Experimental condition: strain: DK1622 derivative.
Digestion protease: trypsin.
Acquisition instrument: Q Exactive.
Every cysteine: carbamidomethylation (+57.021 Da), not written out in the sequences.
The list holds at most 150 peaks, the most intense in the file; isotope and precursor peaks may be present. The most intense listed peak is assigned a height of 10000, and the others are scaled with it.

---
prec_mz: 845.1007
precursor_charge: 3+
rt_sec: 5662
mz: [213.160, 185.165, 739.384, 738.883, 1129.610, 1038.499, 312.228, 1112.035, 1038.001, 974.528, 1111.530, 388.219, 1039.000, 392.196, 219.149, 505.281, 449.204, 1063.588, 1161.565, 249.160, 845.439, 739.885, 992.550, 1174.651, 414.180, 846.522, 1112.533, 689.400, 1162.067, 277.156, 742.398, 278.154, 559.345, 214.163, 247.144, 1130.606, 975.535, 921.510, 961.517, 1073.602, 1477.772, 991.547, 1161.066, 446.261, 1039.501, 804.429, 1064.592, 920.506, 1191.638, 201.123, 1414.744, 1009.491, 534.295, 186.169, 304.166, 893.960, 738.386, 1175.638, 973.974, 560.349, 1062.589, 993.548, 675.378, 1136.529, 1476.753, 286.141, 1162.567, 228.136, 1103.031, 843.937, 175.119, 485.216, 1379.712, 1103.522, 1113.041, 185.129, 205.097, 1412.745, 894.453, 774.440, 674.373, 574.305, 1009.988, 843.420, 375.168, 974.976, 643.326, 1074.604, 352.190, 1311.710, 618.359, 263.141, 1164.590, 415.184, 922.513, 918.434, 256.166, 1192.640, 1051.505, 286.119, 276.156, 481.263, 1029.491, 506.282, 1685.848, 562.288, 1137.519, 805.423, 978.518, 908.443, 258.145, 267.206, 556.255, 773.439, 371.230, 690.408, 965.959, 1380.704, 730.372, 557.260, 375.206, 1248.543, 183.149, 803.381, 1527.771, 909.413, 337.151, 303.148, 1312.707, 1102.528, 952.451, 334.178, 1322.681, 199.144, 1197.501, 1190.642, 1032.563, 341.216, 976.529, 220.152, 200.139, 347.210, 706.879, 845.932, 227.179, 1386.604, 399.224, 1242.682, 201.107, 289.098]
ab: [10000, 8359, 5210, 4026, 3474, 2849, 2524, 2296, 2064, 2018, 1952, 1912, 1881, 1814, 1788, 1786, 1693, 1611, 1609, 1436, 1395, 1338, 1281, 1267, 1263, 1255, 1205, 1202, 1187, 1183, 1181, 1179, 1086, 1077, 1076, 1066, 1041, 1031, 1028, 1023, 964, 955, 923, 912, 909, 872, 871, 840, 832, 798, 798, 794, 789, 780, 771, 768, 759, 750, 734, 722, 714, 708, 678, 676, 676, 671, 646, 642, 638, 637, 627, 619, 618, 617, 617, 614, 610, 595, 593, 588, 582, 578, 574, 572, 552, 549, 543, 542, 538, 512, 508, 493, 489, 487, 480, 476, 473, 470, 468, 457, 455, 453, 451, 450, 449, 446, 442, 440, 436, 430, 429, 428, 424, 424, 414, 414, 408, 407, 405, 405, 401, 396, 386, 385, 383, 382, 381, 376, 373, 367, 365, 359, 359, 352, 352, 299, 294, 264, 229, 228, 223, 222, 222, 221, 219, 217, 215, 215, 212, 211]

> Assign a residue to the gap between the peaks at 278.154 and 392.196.
A difference of 114.042 is observed; it matches asparagine (N), residue mass 114.043.

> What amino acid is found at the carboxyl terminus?
Residue: lysine (K).

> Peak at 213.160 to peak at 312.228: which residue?
Taking the difference yields 99.068, in agreement with valine (V), residue mass 99.068.

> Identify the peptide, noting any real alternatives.
IVVFGACTGTDTHTVGIDAILNMK, confident

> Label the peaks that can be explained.
b2+ at 213.160; a2+ at 185.165; y20++ 13C at 1038.499; b3+ at 312.228; y21++ 13C at 1112.035; y20++ at 1038.001; y9+ at 974.528; y21++ at 1111.530; y20++ 13C2 at 1039.000; y3+ at 392.196; int. VF-CO at 219.149; y4+ at 505.281; y22++ 13C at 1161.565; y11+ at 1174.651; y21++ 13C2 at 1112.533; y6+ at 689.400; y22++ 13C2 at 1162.067; y2+ at 278.154; b2+ 13C at 214.163; int. VF at 247.144; y9+ 13C at 975.535; y10+ at 1073.602; y22++ at 1161.066; y20++ 13C3 at 1039.501; y7+ at 804.429; int. TV at 201.123; y19++ at 1009.491; a2+ 13C at 186.169; int. VFG at 304.166; y17++ at 893.960; y18++ at 973.974; int. GID at 286.141; y22++ 13C3 at 1162.567; int. LN at 228.136; y21-NH3++ at 1103.031; y21++ 13C3 at 1113.041; int. AI at 185.129; int. FG at 205.097; y13+ at 1412.745; y19++ 13C at 1009.988; y16++ at 843.420; y3-NH3+ at 375.168; y10+ 13C at 1074.604; y12+ at 1311.710; y5+ at 618.359; y20-NH3++ at 1029.491; y4+ 13C at 506.282; y16+ at 1685.848; int. TVG at 258.145; int. TVGI at 371.230; y6+ 13C at 690.408; y14+ at 1527.771; y12+ 13C at 1312.707; y21-H2O++ at 1102.528; int. VV at 199.144; int. ILN at 341.216; y9+ 13C2 at 976.529; int. VF-CO 13C at 220.152; int. LN-CO at 200.139; y13++ at 706.879; int. GAC at 289.098
Probably co-isolated: VLPGMQAAFVDIGLEK, charge 2, m/z 844.46; its peaks: y2+ at 276.156; y4+ at 446.261; y5+ at 559.345; y6+ at 674.373; y7+ at 773.439; y8+ at 920.506; y9+ at 991.547; y10+ at 1062.589; y11+ at 1190.642